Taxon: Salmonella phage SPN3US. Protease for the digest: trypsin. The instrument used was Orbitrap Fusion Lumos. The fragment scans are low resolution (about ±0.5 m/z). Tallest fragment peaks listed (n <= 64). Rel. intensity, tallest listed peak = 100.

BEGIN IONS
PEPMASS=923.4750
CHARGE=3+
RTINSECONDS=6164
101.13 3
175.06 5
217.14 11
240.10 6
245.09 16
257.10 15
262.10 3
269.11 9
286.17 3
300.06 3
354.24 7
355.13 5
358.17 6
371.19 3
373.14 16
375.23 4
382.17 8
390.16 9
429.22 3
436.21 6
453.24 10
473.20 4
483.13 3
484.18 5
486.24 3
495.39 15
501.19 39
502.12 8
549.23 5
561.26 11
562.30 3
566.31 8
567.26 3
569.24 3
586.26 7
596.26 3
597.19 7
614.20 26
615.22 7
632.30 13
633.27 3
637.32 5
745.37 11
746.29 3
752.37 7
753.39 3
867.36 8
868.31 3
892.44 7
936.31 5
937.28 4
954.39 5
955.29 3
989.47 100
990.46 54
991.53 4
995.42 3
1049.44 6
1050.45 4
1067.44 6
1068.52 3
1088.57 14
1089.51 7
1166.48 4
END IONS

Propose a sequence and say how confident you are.
DEQQIPGNIALADDSLVPFLAGETVR 99%

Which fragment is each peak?
m/z 175.06: y1
m/z 217.14: a2
m/z 245.09: b2
m/z 257.10: y2-17
m/z 358.17: y3-17
m/z 373.14: b3
m/z 375.23: y3
m/z 473.20: a4
m/z 483.13: b4-18
m/z 484.18: b4-17
m/z 486.24: y4-18
m/z 495.39: y9^2
m/z 501.19: b4
m/z 502.12: b4 isotope
m/z 561.26: y5
m/z 562.30: y5 isotope
m/z 586.26: a5
m/z 596.26: b5-18
m/z 597.19: b5-17
m/z 614.20: b5
m/z 615.22: b5 isotope
m/z 632.30: y6
m/z 633.27: y6 isotope
m/z 745.37: y7
m/z 746.29: y7 isotope
m/z 892.44: y8
m/z 989.47: y9
m/z 990.46: y9 isotope
m/z 995.42: b9
m/z 1049.44: b10-17
m/z 1050.45: b10-17 isotope
m/z 1088.57: y10
m/z 1089.51: y10 isotope

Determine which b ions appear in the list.
b2, b3, b4, b5 and b9.

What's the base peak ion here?
What appears at m/z 989.47 is y9, namely the last 9 residues (PFLAGETVR), charge 1+.

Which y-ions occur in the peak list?
y1, y3, y5, y6, y7, y8, y9 and y10.